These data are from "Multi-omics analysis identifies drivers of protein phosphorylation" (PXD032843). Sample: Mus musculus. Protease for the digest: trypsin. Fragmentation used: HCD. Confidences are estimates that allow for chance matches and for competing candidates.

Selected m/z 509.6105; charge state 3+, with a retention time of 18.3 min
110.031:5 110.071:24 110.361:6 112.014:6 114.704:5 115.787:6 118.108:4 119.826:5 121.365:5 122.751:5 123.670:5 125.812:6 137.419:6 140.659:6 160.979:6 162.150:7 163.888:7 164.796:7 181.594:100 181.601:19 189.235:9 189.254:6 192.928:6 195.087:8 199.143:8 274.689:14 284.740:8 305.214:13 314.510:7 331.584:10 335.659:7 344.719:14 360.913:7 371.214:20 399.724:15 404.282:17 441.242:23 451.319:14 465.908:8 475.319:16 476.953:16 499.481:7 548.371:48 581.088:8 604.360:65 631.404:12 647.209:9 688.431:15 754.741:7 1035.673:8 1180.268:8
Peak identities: 451.319 [y1 +K(+304.21)] | 548.371 [y2 +P] | 274.689 [y2^2] | 404.282 [b1 +(+304.21)-V] | 475.319 [b2 +A] | 604.360 [b3 +E] | 371.214 [b4^2 +H] | 399.724 [b5^2 +G] | 631.404 [y3-98] | 688.431 [y4-98] | 344.719 [y4-98^2] | 441.242 [b6-98^2] | 476.953 [p-98^3] | 195.087 [HG internal] | 110.071 [immonium H] | 305.214 [whole tag]
Plausible peptides: {"(+304.21)-VAEHGT(+79.97)PK(+304.21)": "99%"}
PTMs: a TMTpro tag on the N-terminus, phosphorylation on T6 and a TMTpro tag on K8 | Share of listed intensity explained: 50% | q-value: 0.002 | From protein: Rho guanine nucleotide exchange factor 12 (Arhgef12, Q8R4H2) | Position in protein: 731-738 | Protein's organism: Mus musculus | Stretches of unproven order: none